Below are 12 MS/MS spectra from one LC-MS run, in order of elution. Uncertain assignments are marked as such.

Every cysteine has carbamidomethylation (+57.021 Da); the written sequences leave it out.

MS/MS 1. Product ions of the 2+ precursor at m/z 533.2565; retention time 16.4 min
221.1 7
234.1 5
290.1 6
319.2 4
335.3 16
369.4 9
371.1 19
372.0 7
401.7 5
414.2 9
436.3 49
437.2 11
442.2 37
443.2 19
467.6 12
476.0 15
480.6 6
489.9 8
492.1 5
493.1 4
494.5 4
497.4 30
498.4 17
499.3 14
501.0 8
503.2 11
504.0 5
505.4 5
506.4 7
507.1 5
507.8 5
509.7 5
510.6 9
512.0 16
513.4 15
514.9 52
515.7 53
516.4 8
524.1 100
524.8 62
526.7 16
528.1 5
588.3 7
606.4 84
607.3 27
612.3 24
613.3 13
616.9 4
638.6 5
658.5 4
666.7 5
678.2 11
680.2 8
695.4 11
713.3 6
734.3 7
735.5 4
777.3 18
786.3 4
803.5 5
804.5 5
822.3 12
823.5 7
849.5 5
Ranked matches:
* ESDGAGLTTSK - 0.98
Assignments:
221.1 7 none
234.1 5 y2
290.1 6 none
319.2 4 none
335.3 16 y3
369.4 9 none
371.1 19 b4-H2O
372.0 7 b4-H2O iso1
401.7 5 none
414.2 9 none
436.3 49 y4
437.2 11 y4 iso1
442.2 37 b5-H2O
443.2 19 none
467.6 12 none
476.0 15 none
480.6 6 none
489.9 8 none
492.1 5 none
493.1 4 none
494.5 4 none
497.4 30 none
498.4 17 none
499.3 14 none
501.0 8 none
503.2 11 none
504.0 5 none
505.4 5 none
506.4 7 none
507.1 5 none
507.8 5 none
509.7 5 none
510.6 9 none
512.0 16 none
513.4 15 none
514.9 52 none
515.7 53 none
516.4 8 none
524.1 100 parent-H2O++
524.8 62 none
526.7 16 none
528.1 5 none
588.3 7 y6-H2O
606.4 84 y6
607.3 27 y6 iso1
612.3 24 b7-H2O
613.3 13 b7-H2O iso1
616.9 4 none
638.6 5 none
658.5 4 none
666.7 5 none
678.2 11 none
680.2 8 none
695.4 11 none
713.3 6 b8-H2O
734.3 7 none
735.5 4 none
777.3 18 none
786.3 4 none
803.5 5 none
804.5 5 none
822.3 12 none
823.5 7 none
849.5 5 y9

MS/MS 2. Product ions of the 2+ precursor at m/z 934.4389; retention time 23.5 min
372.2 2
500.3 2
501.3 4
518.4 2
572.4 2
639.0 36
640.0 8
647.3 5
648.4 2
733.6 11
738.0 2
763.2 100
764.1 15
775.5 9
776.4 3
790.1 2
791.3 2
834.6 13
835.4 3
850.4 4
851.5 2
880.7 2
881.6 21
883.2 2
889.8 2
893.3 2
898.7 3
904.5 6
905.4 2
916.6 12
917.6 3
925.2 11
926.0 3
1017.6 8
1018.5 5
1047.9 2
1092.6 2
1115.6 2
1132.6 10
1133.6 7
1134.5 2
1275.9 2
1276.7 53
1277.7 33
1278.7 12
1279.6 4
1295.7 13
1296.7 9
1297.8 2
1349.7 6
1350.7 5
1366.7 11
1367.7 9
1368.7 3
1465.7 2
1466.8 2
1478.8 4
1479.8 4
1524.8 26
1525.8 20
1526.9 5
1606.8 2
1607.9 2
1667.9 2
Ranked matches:
* AQSDVAYDIEKEEQNK picked at isotope +1 - 0.90
Assignments:
372.2 2 y3-NH3
500.3 2 y4-H2O
501.3 4 none
518.4 2 y4
572.4 2 b6
639.0 36 none
640.0 8 none
647.3 5 y5
648.4 2 none
733.6 11 y12++
738.0 2 none
763.2 100 none
764.1 15 none
775.5 9 y6
776.4 3 y6 iso1
790.1 2 none
791.3 2 none
834.6 13 y14++
835.4 3 none
850.4 4 b8
851.5 2 b8 iso1
880.7 2 none
881.6 21 none
883.2 2 none
889.8 2 none
893.3 2 none
898.7 3 y15++
904.5 6 y7
905.4 2 y7 iso1
916.6 12 none
917.6 3 none
925.2 11 parent-H2O++
926.0 3 none
1017.6 8 y8
1018.5 5 y8 iso1
1047.9 2 none
1092.6 2 b10
1115.6 2 y9-NH3
1132.6 10 y9
1133.6 7 y9 iso1
1134.5 2 none
1275.9 2 none
1276.7 53 none
1277.7 33 none
1278.7 12 none
1279.6 4 none
1295.7 13 y10
1296.7 9 y10 iso1
1297.8 2 none
1349.7 6 none
1350.7 5 none
1366.7 11 y11
1367.7 9 y11 iso1
1368.7 3 none
1465.7 2 y12
1466.8 2 y12 iso1
1478.8 4 b13
1479.8 4 b13 iso1
1524.8 26 none
1525.8 20 none
1526.9 5 none
1606.8 2 b14
1607.9 2 b14 iso1
1667.9 2 y14

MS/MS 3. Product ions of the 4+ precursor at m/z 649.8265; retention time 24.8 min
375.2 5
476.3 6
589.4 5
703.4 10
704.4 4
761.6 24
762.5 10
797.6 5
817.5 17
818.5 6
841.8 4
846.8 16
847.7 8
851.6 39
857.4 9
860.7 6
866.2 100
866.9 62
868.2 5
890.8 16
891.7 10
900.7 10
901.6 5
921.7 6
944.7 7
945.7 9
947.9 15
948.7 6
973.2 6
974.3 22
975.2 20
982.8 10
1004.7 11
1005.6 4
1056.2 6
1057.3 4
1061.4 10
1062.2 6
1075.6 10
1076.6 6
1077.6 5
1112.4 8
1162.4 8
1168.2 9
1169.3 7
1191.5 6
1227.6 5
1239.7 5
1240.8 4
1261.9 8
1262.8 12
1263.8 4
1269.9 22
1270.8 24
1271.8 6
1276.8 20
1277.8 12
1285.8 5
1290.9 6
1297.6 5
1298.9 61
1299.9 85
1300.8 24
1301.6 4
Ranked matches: unassigned

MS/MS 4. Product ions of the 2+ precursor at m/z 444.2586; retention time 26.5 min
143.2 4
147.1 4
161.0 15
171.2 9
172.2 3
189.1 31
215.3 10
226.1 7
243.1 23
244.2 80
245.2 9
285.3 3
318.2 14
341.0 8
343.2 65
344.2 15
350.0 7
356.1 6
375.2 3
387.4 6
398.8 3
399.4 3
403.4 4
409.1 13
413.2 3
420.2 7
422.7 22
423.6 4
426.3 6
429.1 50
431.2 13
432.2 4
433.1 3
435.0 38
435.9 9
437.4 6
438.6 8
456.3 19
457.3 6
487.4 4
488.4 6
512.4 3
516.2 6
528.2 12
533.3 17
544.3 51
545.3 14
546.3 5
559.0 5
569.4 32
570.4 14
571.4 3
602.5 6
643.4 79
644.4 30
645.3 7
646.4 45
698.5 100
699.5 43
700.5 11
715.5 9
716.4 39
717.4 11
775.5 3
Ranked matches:
* GMEILVPK picked at isotope +1 - 0.90
Assignments:
143.2 4 none
147.1 4 y1
161.0 15 a2
171.2 9 b2-H2O
172.2 3 none
189.1 31 b2
215.3 10 none
226.1 7 y2-H2O
243.1 23 none
244.2 80 y2
245.2 9 none
285.3 3 y5++
318.2 14 b3
341.0 8 none
343.2 65 y3
344.2 15 none
350.0 7 none
356.1 6 none
375.2 3 none
387.4 6 none
398.8 3 none
399.4 3 none
403.4 4 none
409.1 13 none
413.2 3 b4-H2O
420.2 7 none
422.7 22 none
423.6 4 none
426.3 6 none
429.1 50 none
431.2 13 b4
432.2 4 b4 iso1
433.1 3 none
435.0 38 parent-H2O++
435.9 9 none
437.4 6 none
438.6 8 none
456.3 19 y4
457.3 6 y4 iso1
487.4 4 none
488.4 6 none
512.4 3 none
516.2 6 none
528.2 12 none
533.3 17 none
544.3 51 b5
545.3 14 b5 iso1
546.3 5 none
559.0 5 none
569.4 32 y5
570.4 14 y5 iso1
571.4 3 none
602.5 6 none
643.4 79 b6
644.4 30 b6 iso1
645.3 7 none
646.4 45 none
698.5 100 y6
699.5 43 y6 iso1
700.5 11 none
715.5 9 none
716.4 39 none
717.4 11 none
775.5 3 none

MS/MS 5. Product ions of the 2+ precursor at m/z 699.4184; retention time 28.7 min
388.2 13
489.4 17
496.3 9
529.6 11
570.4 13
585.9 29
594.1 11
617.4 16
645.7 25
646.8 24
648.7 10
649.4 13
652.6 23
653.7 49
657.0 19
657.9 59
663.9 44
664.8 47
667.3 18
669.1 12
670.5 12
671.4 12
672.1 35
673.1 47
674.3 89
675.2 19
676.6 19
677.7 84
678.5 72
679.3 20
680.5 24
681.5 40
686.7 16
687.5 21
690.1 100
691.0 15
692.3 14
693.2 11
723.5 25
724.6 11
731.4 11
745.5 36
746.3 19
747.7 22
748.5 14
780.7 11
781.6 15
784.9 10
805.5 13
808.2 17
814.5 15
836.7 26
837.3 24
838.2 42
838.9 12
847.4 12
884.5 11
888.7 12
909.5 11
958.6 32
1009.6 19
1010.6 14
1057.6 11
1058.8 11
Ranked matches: no confident match

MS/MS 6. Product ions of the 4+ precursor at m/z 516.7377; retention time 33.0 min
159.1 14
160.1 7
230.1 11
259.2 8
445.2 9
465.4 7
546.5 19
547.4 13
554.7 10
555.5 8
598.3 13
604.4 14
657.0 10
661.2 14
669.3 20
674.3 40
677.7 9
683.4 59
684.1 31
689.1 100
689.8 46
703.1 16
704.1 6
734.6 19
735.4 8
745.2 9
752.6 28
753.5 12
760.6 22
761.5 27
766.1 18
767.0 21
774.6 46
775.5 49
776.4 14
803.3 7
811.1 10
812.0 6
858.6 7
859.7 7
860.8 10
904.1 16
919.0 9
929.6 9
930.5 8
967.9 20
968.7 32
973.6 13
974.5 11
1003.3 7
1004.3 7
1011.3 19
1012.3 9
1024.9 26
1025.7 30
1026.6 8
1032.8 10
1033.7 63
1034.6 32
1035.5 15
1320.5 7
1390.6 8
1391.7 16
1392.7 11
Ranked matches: no peptide assigned

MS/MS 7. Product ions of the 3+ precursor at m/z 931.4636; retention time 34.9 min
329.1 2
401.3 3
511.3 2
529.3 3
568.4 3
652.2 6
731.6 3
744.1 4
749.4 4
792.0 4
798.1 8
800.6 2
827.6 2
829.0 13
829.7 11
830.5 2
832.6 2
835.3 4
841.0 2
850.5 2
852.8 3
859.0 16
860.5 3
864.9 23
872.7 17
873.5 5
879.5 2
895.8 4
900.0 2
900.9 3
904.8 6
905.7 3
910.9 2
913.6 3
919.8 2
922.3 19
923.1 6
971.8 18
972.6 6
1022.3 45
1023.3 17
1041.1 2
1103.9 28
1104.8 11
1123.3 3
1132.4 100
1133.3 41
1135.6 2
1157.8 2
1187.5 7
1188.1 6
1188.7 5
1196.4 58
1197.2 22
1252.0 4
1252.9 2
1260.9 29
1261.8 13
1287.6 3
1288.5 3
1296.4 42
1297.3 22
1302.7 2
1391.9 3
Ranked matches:
* SLAEQGYTVVSGLALGCDTAAHLGCLK picked at isotope +1 - 0.90
Assignments:
329.1 2 none
401.3 3 b4
511.3 2 b5-H2O
529.3 3 b5
568.4 3 none
652.2 6 none
731.6 3 none
744.1 4 y14++
749.4 4 b7
792.0 4 none
798.1 8 none
800.6 2 y15++
827.6 2 none
829.0 13 y16++
829.7 11 none
830.5 2 none
832.6 2 none
835.3 4 none
841.0 2 none
850.5 2 b8
852.8 3 none
859.0 16 none
860.5 3 none
864.9 23 none
872.7 17 y17++
873.5 5 none
879.5 2 none
895.8 4 none
900.0 2 none
900.9 3 none
904.8 6 none
905.7 3 none
910.9 2 none
913.6 3 none
919.8 2 none
922.3 19 y18++
923.1 6 none
971.8 18 y19++
972.6 6 none
1022.3 45 y20++
1023.3 17 none
1041.1 2 none
1103.9 28 y21++
1104.8 11 none
1123.3 3 none
1132.4 100 y22++
1133.3 41 none
1135.6 2 b11
1157.8 2 none
1187.5 7 none
1188.1 6 none
1188.7 5 none
1196.4 58 y23++
1197.2 22 none
1252.0 4 none
1252.9 2 none
1260.9 29 y24++
1261.8 13 none
1287.6 3 none
1288.5 3 none
1296.4 42 y25++
1297.3 22 none
1302.7 2 y12
1391.9 3 none

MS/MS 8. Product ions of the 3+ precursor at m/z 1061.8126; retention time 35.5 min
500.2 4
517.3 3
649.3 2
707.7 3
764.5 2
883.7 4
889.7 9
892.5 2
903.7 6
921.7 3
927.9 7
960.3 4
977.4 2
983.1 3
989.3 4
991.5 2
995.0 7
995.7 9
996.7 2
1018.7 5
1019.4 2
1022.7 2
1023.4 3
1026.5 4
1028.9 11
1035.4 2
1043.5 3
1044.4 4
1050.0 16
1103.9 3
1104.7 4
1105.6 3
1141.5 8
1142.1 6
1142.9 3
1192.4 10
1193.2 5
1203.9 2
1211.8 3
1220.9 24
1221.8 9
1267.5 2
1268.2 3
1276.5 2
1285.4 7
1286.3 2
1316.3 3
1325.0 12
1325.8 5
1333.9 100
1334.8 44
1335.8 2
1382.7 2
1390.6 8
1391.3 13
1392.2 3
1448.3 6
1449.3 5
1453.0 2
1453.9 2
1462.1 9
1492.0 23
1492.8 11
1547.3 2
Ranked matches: unidentified

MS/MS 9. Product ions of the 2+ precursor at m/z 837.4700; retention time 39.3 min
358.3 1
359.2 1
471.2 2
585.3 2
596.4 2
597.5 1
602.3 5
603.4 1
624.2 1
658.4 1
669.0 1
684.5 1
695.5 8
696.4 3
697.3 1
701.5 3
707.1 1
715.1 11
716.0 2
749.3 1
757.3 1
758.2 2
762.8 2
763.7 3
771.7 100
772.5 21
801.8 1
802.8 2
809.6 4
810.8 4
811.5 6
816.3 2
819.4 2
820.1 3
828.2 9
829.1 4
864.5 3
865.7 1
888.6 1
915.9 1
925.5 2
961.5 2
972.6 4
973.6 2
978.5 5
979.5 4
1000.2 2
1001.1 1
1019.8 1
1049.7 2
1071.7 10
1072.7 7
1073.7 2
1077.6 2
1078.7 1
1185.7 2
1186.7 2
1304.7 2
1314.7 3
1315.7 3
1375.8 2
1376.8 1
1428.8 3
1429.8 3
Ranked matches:
* LIAAGGLVNYVNENLI picked at isotope +1 - 0.90
Assignments:
358.3 1 none
359.2 1 none
471.2 2 y4-NH3
585.3 2 y5-NH3
596.4 2 b7
597.5 1 b7 iso1
602.3 5 y5
603.4 1 y5 iso1
624.2 1 none
658.4 1 none
669.0 1 none
684.5 1 none
695.5 8 b8
696.4 3 b8 iso1
697.3 1 none
701.5 3 y6
707.1 1 none
715.1 11 y14-H2O++ or b14++
716.0 2 none
749.3 1 none
757.3 1 none
758.2 2 none
762.8 2 none
763.7 3 none
771.7 100 y15-H2O++ or b15++
772.5 21 none
801.8 1 none
802.8 2 none
809.6 4 b9
810.8 4 none
811.5 6 none
816.3 2 none
819.4 2 none
820.1 3 none
828.2 9 parent-H2O++
829.1 4 none
864.5 3 y7
865.7 1 y7 iso1
888.6 1 none
915.9 1 none
925.5 2 none
961.5 2 y8-NH3
972.6 4 b10
973.6 2 b10 iso1
978.5 5 y8
979.5 4 y8 iso1
1000.2 2 none
1001.1 1 none
1019.8 1 none
1049.7 2 none
1071.7 10 b11
1072.7 7 b11 iso1
1073.7 2 none
1077.6 2 none
1078.7 1 none
1185.7 2 b12
1186.7 2 b12 iso1
1304.7 2 none
1314.7 3 b13
1315.7 3 b13 iso1
1375.8 2 y13
1376.8 1 y13 iso1
1428.8 3 none
1429.8 3 y14-NH3

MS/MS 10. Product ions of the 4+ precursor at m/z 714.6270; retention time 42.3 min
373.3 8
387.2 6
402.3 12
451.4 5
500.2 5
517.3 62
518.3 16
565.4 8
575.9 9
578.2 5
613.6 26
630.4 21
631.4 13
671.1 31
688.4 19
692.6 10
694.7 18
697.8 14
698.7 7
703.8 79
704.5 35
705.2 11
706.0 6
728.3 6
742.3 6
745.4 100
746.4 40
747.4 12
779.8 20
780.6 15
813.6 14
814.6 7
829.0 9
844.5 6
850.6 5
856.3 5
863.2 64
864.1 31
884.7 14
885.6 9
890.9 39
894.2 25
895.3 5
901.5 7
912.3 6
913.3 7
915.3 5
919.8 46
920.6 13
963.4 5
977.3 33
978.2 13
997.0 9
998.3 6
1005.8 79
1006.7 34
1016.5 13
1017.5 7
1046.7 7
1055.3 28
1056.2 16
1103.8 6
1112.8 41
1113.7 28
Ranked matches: no confident match

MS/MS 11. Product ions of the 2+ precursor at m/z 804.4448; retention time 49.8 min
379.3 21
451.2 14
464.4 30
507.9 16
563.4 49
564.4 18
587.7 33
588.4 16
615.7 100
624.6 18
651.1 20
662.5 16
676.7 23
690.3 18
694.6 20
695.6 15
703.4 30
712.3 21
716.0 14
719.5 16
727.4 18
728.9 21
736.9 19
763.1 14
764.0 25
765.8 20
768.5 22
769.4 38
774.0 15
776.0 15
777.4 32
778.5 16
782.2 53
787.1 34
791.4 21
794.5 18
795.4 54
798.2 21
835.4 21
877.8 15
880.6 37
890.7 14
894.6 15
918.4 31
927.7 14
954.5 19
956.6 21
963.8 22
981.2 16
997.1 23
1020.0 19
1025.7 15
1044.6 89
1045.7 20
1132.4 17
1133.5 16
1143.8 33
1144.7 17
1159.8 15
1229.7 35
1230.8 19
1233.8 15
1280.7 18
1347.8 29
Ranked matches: unknown

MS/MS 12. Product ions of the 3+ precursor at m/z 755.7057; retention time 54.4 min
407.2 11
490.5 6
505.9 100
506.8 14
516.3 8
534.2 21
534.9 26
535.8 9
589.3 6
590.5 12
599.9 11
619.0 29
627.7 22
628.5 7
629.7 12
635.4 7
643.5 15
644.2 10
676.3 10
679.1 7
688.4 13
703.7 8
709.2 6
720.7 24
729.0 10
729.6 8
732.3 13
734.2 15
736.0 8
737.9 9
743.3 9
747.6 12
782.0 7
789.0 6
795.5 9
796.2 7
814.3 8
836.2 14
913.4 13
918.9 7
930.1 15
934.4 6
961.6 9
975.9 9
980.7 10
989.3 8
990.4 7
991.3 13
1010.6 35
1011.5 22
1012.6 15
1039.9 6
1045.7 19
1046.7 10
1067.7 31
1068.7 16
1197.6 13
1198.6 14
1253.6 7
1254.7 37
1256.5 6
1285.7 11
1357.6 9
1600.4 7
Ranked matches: not identified

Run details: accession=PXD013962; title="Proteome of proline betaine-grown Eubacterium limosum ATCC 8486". Derived from Eubacterium limosum. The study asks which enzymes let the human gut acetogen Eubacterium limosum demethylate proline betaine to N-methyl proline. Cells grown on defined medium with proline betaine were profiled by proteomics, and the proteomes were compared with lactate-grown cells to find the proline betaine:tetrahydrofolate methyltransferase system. Sample details: strain: ATCC 8486; material: cells; medium: defined medium with 50 mM proline betaine; treatment: growth substrate proline betaine. Enzyme: trypsin. The instrument was Orbitrap Fusion. Fragment m/z values are accurate only to about 0.5.